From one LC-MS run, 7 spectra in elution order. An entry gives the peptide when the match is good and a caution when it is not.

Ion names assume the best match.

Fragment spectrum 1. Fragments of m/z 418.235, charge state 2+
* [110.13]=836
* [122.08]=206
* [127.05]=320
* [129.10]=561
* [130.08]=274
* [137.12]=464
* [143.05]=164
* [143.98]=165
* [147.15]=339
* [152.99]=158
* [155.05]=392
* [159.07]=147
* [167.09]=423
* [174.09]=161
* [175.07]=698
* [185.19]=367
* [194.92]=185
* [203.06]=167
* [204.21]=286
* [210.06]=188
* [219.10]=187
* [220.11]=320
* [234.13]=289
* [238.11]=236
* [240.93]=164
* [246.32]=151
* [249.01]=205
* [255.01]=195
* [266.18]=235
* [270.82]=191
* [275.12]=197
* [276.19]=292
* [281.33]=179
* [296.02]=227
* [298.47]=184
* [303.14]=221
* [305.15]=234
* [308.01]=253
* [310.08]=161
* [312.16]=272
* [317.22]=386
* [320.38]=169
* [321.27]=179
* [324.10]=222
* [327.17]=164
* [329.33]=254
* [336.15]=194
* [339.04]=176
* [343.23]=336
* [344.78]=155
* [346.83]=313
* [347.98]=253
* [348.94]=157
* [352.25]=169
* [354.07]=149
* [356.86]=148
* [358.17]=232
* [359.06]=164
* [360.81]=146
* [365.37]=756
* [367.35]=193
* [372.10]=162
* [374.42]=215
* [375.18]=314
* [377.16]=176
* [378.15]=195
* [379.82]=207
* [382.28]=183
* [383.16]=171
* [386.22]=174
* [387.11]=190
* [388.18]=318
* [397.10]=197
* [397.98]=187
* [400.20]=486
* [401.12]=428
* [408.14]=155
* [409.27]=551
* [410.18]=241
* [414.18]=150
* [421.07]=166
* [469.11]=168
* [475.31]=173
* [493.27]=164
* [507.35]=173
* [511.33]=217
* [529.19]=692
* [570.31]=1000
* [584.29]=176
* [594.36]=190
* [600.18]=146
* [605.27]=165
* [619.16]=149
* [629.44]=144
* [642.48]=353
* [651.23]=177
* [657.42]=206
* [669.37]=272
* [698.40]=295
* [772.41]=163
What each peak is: 167.09 -> y1-H2O+ | 185.19 -> y1+ | 238.11 -> a2+ | 266.18 -> b2+ | 329.33 -> y3+ | 409.27 -> prec-H2O++ | 507.35 -> b5+ | 570.31 -> y6+ | 594.36 -> b6+ | 669.37 -> y7+
Matches:
* R[Label:13C(6)15N(4)]VPGSSGR[Label:13C(6)15N(4)] (prob. 45%)
Precursor neutral mass: 834.455 Da

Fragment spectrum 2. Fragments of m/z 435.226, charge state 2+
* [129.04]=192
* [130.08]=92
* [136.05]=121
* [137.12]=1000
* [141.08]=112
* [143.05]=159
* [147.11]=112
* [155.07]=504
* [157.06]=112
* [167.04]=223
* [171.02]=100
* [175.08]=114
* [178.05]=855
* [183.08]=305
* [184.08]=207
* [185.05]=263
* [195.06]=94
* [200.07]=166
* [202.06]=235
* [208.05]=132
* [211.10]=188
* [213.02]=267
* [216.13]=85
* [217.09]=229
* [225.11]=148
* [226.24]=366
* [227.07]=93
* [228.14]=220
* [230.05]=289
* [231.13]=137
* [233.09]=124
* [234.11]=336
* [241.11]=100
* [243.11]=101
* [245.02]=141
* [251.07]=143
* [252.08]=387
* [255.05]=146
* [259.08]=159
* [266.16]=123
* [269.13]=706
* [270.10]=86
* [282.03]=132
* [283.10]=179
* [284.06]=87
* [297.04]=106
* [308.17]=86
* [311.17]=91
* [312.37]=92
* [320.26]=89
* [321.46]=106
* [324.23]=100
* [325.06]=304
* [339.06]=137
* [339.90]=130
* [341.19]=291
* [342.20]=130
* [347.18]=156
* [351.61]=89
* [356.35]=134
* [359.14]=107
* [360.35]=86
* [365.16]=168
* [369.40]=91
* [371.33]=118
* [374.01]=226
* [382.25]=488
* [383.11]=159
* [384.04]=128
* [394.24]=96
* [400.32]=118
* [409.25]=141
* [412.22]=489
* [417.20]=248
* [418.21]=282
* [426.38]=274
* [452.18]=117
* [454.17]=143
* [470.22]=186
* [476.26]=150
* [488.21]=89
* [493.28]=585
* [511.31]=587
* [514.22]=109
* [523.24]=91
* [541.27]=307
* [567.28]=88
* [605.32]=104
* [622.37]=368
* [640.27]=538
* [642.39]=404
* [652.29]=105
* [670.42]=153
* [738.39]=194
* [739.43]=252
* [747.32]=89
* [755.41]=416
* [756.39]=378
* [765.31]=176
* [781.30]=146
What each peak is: 137.12 -> y1-H2O+ | 155.07 -> y1+ | 200.07 -> a2+ | 211.10 -> b2-NH3+ | 226.24 -> y2+ | 228.14 -> b2+ | 311.17 -> b3-H2O+ | 324.23 -> y3-NH3+ | 341.19 -> y3+ | 382.25 -> b4-H2O+ | 383.11 -> b4-H2O+ M+1 | 400.32 -> b4+ | 426.38 -> prec-H2O++ | 470.22 -> y4+ | 511.31 -> b5-H2O+ | 541.27 -> y5+ | 642.39 -> y6+ | 756.39 -> y7+
Matches:
* LNTAEDAK[Label:13C(6)15N(2)] (prob. 99%)
Modified residues: a heavy SILAC label on K8
Precursor neutral mass: 868.437 Da

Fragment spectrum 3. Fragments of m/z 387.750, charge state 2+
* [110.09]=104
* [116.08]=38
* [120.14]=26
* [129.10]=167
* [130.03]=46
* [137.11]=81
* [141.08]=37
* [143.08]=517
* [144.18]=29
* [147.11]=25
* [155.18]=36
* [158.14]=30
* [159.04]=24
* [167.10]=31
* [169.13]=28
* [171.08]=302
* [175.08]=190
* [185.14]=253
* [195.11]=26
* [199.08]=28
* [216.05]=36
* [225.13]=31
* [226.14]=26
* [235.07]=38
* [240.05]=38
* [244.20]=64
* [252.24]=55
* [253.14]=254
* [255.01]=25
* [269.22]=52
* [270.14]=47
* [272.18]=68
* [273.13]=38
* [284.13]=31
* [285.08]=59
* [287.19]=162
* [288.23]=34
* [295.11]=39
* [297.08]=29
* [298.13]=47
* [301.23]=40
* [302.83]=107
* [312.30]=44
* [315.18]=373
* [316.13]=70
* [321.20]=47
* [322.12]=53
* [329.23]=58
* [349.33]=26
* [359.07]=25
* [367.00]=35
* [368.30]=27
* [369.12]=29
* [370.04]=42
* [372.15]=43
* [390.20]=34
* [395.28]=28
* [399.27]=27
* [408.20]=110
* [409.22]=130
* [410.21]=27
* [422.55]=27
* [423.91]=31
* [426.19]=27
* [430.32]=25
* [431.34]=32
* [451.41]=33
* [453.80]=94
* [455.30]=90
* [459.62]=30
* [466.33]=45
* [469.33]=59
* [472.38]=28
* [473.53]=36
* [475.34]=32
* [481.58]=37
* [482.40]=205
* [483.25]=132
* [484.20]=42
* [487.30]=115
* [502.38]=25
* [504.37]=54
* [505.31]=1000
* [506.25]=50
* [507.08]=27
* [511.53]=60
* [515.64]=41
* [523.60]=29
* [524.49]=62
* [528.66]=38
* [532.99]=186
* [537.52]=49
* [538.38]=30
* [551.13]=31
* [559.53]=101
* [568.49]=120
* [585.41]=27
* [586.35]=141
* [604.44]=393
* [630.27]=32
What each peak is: 143.08 -> a2+ | 171.08 -> b2+ | 185.14 -> y1+ | 253.14 -> y4++ or b3-NH3+ | 302.83 -> y5++ | 321.20 -> y2+ | 408.20 -> y3+ | 487.30 -> y4-H2O+ | 505.31 -> y4+ | 506.25 -> y4+ M+1 | 586.35 -> y5-H2O+ | 604.44 -> y5+
Matches:
* AVVPSK[Label:13C(6)15N(2)]R[Label:13C(6)15N(4)] (prob. 98%)
Modified residues: a heavy SILAC label on K6 and a heavy SILAC label on R7
Precursor neutral mass: 773.485 Da

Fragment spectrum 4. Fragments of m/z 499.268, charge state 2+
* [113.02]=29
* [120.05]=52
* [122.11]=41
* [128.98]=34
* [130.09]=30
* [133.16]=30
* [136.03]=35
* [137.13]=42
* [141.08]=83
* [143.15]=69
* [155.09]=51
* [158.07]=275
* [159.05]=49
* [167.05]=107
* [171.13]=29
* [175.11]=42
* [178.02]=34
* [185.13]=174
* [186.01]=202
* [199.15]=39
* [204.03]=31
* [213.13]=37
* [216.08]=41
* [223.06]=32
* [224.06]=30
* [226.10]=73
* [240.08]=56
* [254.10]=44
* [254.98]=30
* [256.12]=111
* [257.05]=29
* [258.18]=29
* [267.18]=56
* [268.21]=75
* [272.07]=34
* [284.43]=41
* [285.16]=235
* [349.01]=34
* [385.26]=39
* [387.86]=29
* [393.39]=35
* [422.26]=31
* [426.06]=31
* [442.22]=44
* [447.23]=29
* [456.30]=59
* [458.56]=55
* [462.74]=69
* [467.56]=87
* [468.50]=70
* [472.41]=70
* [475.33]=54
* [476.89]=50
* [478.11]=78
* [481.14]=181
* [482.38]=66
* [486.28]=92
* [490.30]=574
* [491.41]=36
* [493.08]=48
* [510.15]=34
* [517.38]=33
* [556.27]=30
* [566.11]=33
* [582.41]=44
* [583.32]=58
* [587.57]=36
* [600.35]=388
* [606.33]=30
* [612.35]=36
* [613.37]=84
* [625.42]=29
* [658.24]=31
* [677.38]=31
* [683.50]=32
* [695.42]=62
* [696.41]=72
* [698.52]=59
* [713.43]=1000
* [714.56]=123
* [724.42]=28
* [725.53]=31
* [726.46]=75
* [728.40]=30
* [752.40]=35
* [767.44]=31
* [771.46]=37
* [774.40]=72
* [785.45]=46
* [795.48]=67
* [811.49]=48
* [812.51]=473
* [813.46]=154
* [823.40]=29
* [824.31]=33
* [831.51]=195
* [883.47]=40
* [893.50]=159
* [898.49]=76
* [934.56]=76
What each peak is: 158.07 -> a2+ | 167.05 -> y1-H2O+ | 185.13 -> y1+ | 186.01 -> b2+ | 256.12 -> y2+ | 267.18 -> b3-H2O+ | 268.21 -> b3-NH3+ | 285.16 -> b3+ | 385.26 -> y3+ | 486.28 -> y4+ | 490.30 -> prec-H2O++ | 583.32 -> y5-NH3+ | 600.35 -> y5+ | 613.37 -> b6+ | 695.42 -> y6-H2O+ | 696.41 -> y6-NH3+ | 713.43 -> y6+ | 714.56 -> y6+ M+1 | 724.42 -> b7-H2O+ | 812.51 -> y7+ | 813.46 -> b8+ | 883.47 -> y8+
Matches:
* NAVLNTEAR[Label:13C(6)15N(4)] (prob. 99%)
Modified residues: a heavy SILAC label on R9
Precursor neutral mass: 996.521 Da

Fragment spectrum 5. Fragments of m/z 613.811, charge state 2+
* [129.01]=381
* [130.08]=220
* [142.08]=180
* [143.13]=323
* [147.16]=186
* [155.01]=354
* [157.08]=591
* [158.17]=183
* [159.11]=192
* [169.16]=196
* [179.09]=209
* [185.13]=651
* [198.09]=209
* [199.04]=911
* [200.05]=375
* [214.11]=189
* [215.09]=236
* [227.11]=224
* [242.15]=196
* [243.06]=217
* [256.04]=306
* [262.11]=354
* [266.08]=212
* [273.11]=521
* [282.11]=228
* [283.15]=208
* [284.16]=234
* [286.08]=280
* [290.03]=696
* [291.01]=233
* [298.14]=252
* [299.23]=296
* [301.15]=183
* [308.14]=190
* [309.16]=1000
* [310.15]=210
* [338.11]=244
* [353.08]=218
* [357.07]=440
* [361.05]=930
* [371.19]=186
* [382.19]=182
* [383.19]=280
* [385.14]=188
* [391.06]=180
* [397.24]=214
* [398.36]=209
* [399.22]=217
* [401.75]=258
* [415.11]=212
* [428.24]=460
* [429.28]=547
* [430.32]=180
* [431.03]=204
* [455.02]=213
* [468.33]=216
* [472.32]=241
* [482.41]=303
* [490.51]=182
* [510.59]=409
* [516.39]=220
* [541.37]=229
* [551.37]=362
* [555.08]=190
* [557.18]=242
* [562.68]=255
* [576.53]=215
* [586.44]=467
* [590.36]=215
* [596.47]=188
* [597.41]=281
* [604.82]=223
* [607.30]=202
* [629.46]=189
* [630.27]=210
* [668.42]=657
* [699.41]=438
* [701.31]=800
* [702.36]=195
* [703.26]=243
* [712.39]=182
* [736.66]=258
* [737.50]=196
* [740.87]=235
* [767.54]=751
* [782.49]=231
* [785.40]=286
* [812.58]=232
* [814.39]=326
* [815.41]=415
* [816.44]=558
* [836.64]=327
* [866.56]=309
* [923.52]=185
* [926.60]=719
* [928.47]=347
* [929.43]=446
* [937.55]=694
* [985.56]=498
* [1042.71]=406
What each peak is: 155.01 -> y1+ | 262.11 -> a2+ | 290.03 -> b2+ | 299.23 -> y5++ | 361.05 -> b3+ | 383.19 -> y3+ | 482.41 -> y4+ | 597.41 -> y5+ | 604.82 -> prec-H2O++ | 630.27 -> b6+ | 668.42 -> y6+ | 767.54 -> y7+ | 866.56 -> y8+ | 937.55 -> y9+
Matches:
* C[Carbamidomethyl]EAVVADVLDK[Label:13C(6)15N(2)] (prob. 99%)
Modified residues: carbamidomethylation on C1 and a heavy SILAC label on K11
Precursor neutral mass: 1225.607 Da

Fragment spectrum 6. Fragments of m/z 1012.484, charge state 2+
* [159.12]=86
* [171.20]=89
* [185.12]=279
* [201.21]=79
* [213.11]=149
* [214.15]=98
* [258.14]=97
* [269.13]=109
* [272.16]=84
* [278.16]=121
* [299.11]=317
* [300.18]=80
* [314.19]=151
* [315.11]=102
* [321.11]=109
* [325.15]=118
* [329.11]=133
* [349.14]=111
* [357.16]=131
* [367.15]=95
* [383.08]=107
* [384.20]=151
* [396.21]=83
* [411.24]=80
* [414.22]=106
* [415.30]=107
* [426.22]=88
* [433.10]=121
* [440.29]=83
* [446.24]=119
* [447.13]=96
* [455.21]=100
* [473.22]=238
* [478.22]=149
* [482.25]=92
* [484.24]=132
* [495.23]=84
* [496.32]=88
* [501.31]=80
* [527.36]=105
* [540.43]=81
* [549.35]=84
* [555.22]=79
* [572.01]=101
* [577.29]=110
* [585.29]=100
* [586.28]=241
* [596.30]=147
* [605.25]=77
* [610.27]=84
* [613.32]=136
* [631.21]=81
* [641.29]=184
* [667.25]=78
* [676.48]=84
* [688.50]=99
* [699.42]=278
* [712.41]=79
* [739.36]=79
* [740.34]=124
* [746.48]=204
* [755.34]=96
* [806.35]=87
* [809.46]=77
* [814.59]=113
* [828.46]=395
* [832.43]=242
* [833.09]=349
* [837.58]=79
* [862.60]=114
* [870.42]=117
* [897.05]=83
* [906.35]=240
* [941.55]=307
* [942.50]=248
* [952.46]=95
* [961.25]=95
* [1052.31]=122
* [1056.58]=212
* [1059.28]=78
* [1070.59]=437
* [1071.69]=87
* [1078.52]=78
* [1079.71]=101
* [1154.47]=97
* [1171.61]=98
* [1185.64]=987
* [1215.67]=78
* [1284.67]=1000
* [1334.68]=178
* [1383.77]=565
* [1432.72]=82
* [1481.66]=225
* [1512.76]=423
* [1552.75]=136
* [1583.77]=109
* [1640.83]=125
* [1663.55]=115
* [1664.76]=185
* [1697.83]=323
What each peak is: 185.12 -> y1+ | 299.11 -> a2+ | 384.20 -> b3+ | 455.21 -> y3-H2O+ | 473.22 -> y3+ | 484.24 -> a5+ | 586.28 -> y4+ | 613.32 -> a6+ | 641.29 -> b6+ | 699.42 -> y5+ | 712.41 -> a7+ | 740.34 -> b7+ | 828.46 -> y6+ | 941.55 -> y7+ | 1070.59 -> y8+ | 1071.69 -> y8+ M+1 | 1185.64 -> y9+ | 1284.67 -> y10+ | 1383.77 -> y11+ | 1512.76 -> y12+ | 1583.77 -> y13+ | 1640.83 -> y14+ | 1697.83 -> y15+
Matches:
* YYGGAEVVDEIELLC[Carbamidomethyl]QR[Label:13C(6)15N(4)] (prob. 99%)
Modified residues: carbamidomethylation on C15 and a heavy SILAC label on R17
Precursor neutral mass: 2022.953 Da

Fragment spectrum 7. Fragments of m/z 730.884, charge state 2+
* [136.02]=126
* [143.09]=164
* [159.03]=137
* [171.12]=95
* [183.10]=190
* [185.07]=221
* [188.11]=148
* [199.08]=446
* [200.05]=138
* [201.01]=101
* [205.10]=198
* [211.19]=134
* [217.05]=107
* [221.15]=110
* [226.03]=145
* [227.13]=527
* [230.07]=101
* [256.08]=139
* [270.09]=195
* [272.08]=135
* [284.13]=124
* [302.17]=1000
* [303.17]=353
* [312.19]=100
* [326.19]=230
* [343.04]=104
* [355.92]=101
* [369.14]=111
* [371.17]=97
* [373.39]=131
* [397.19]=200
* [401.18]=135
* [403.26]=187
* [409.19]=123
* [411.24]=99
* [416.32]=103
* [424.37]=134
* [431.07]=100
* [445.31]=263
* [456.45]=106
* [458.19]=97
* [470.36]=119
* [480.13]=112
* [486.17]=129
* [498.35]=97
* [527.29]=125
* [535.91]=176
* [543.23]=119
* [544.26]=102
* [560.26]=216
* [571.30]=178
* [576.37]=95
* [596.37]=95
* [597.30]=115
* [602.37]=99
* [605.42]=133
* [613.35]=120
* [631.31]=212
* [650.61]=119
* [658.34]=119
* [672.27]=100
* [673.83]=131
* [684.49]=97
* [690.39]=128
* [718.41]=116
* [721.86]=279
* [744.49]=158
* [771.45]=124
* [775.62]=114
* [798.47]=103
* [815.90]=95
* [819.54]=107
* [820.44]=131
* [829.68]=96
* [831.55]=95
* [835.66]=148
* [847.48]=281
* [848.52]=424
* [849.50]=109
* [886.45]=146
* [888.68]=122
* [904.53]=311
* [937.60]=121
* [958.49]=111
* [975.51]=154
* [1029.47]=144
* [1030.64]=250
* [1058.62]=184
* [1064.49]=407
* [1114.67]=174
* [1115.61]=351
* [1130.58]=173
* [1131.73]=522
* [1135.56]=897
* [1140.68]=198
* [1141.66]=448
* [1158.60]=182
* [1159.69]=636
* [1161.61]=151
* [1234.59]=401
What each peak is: 185.07 -> y1+ | 199.08 -> a2+ | 227.13 -> b2+ | 326.19 -> b3+ | 397.19 -> b4+ | 445.31 -> y3+ | 543.23 -> y4-NH3+ | 560.26 -> y4+ | 613.35 -> y5-H2O+ | 631.31 -> y5+ | 721.86 -> prec-H2O++ | 744.49 -> y6+ | 886.45 -> y7-H2O+ | 904.53 -> y7+ | 1064.49 -> y8+ | 1135.56 -> y9+ | 1234.59 -> y10+
Matches:
* LLVAC[Carbamidomethyl]C[Carbamidomethyl]LADIFR[Label:13C(6)15N(4)] (prob. 99%)
Modified residues: carbamidomethylation on C5, carbamidomethylation on C6 and a heavy SILAC label on R12
Precursor neutral mass: 1459.753 Da

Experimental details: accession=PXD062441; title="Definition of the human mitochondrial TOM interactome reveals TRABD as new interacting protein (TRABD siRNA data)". The origin of the sample is Homo sapiens. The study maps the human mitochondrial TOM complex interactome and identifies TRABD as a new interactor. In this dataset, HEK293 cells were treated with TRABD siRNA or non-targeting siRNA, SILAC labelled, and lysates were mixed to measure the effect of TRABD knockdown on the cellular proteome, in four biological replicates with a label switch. Cleavage enzyme: trypsin. Mass spectrometer: Orbitrap Ascend. Fragmentation method: HCD. Fragment masses are of low resolution, good to about 0.5 m/z.